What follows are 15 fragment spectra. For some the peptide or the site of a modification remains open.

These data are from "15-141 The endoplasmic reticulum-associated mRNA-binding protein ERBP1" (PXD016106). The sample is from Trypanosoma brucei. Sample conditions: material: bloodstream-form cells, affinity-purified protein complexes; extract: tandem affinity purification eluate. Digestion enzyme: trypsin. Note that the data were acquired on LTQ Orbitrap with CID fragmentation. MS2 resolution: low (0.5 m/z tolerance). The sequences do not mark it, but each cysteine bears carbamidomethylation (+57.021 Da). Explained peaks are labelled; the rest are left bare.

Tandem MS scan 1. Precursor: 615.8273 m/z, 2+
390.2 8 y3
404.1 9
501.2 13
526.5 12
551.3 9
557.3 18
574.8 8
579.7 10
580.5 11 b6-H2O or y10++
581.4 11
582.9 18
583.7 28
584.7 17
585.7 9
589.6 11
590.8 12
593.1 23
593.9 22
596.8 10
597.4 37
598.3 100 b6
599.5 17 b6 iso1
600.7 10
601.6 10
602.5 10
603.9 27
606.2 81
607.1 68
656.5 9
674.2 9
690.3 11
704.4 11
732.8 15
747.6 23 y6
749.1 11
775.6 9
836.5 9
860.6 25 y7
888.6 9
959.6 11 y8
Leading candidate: ASIVLNDQTNR (confidence 65%); else other (confidence 35%)
Precursor neutral mass: 1229.640 Da

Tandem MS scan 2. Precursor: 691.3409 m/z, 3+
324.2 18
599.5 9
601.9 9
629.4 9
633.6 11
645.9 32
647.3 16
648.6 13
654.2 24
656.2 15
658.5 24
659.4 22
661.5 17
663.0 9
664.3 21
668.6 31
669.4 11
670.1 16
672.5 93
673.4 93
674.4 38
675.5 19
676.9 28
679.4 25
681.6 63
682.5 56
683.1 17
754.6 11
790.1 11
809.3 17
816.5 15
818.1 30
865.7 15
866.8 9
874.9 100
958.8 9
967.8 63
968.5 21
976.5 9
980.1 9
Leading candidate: unknown
Precursor neutral mass: 2071.001 Da

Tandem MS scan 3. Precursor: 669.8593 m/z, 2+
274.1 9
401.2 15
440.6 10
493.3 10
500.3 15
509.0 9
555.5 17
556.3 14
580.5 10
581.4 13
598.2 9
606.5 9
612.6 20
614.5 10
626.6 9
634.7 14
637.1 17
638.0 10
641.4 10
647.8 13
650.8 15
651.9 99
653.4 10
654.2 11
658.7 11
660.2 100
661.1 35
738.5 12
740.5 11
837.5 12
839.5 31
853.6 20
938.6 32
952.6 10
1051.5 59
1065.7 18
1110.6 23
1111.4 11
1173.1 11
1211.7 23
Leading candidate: not identified
Precursor neutral mass: 1337.704 Da

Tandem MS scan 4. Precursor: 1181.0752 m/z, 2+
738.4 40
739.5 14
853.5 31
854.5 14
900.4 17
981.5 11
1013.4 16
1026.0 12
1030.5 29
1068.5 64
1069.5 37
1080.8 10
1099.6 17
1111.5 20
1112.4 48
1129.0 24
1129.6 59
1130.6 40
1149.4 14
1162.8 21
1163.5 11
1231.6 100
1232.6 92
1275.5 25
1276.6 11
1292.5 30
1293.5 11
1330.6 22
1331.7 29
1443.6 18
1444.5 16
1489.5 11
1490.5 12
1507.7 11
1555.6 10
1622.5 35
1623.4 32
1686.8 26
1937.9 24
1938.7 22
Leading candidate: no peptide assigned
Precursor neutral mass: 2360.136 Da

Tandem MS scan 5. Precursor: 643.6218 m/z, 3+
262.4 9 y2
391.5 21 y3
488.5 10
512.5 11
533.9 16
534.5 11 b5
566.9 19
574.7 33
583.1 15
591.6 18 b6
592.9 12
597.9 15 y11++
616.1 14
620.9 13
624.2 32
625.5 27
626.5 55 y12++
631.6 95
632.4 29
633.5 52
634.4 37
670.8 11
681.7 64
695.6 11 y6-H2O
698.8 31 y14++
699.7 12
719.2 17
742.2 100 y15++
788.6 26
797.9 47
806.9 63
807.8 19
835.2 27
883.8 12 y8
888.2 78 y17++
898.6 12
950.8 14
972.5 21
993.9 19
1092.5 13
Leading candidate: GPYESGSGHSSGLGHQESR (confidence 75%); else other (confidence 25%)
Precursor neutral mass: 1927.844 Da

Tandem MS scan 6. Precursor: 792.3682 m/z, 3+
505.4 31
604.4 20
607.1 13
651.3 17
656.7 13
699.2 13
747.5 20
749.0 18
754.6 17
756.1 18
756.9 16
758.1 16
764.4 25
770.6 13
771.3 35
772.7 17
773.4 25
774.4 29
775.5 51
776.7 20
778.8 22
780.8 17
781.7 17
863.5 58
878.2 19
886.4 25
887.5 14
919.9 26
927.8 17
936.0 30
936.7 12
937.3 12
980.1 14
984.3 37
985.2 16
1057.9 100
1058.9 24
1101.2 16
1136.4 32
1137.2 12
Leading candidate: no reliable match
Precursor neutral mass: 2374.083 Da

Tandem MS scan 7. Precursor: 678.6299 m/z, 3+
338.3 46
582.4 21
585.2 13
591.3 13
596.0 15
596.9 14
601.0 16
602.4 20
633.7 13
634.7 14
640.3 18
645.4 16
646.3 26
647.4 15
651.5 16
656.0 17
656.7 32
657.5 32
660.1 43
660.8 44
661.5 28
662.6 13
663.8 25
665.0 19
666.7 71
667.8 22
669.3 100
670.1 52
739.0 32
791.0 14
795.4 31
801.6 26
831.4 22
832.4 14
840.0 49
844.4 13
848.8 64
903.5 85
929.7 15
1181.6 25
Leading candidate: no confident match
Precursor neutral mass: 2032.868 Da

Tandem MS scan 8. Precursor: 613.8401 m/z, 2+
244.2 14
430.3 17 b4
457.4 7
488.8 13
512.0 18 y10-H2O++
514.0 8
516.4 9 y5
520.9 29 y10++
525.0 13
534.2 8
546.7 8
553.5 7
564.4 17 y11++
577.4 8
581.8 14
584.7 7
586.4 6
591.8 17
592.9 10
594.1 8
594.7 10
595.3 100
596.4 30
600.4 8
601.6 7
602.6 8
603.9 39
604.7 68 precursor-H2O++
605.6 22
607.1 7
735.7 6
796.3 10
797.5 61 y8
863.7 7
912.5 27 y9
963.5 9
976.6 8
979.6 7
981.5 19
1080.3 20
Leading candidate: VSQDPLANAAIK (confidence 95%)
Mods: none
Chemical formula: C53H91N15O18
Intensity explained: 35%
Bond coverage: 5 of 11
Source protein: GPI transamidase component Tta1 (Tb11.01.7400, Q381L0)
Precursor neutral mass: 1225.666 Da

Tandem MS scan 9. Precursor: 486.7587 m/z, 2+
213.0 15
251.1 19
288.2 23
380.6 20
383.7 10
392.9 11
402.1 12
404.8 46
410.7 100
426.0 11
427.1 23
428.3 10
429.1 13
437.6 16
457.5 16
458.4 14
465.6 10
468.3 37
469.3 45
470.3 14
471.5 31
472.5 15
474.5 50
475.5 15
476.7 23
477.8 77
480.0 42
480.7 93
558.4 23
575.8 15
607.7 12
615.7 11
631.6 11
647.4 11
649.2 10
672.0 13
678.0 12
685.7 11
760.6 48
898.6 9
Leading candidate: unassigned
Precursor neutral mass: 971.503 Da

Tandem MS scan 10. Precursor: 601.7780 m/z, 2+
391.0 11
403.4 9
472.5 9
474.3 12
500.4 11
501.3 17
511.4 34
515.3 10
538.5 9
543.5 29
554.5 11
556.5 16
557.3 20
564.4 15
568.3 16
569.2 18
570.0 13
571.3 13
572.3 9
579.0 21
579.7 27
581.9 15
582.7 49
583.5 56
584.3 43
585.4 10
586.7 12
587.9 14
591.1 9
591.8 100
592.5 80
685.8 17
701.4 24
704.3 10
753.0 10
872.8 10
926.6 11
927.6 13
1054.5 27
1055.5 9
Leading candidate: not identified
Precursor neutral mass: 1201.541 Da

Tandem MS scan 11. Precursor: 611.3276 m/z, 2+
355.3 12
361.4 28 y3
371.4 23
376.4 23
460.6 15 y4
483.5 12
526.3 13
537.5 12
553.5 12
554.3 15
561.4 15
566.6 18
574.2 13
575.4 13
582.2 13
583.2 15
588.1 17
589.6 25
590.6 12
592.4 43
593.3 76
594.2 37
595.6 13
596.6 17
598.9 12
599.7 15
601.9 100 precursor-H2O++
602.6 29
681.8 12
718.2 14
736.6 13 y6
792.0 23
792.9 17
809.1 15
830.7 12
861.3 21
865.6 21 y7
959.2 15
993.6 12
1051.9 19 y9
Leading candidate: AVSVEEFVSVR (confidence 60%); else other (confidence 40%)
Precursor neutral mass: 1220.641 Da

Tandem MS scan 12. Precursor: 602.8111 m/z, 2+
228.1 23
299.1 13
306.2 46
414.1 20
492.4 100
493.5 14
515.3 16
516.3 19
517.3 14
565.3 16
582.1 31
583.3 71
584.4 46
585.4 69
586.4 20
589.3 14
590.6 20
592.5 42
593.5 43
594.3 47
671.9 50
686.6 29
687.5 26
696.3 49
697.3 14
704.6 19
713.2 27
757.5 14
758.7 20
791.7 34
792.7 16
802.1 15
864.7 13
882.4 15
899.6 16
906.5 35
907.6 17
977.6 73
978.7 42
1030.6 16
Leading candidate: not identified
Precursor neutral mass: 1203.608 Da

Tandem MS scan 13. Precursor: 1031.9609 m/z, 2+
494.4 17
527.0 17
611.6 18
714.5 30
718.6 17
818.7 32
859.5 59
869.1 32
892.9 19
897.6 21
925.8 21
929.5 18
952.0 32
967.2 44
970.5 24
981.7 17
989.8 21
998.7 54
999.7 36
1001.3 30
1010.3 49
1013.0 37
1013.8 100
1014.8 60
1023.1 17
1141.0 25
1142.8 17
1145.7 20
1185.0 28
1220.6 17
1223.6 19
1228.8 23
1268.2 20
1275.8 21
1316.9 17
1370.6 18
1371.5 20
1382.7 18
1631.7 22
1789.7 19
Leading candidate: unknown
Precursor neutral mass: 2061.907 Da

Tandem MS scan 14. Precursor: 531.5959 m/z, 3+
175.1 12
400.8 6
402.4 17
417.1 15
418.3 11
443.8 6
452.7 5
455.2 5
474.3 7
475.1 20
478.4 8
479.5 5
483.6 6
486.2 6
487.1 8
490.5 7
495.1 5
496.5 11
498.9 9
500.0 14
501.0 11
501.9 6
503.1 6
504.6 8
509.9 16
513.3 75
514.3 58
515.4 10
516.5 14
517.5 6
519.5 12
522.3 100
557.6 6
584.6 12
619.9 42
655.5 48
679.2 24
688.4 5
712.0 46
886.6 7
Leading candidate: unassigned
Precursor neutral mass: 1591.766 Da

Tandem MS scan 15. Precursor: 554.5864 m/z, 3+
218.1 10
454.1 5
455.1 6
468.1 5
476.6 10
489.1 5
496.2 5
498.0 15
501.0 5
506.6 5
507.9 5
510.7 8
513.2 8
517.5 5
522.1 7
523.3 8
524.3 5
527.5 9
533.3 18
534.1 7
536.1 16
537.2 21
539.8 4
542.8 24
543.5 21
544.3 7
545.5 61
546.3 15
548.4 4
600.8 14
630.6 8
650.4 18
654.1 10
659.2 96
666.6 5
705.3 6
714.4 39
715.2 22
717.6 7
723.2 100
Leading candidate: unassigned
Precursor neutral mass: 1660.737 Da